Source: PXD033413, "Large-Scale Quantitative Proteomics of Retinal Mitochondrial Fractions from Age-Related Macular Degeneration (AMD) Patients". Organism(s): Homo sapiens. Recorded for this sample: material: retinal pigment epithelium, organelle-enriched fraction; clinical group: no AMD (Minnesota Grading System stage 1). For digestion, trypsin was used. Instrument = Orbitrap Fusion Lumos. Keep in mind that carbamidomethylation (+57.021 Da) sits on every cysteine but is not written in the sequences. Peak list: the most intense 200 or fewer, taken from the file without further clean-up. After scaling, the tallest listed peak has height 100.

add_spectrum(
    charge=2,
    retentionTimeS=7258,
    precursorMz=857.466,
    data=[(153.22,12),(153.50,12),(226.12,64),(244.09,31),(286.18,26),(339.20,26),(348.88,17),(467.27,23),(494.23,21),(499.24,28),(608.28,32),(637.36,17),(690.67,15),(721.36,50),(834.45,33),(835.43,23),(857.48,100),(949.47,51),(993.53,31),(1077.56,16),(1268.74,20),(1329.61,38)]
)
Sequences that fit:
1. LAHTTLTLAAVQDGFR | 35%
Observed mass: 1712.917 Da
Peak identities: 494.23 y4, 637.36 b6, 721.36 y6, 1077.56 y10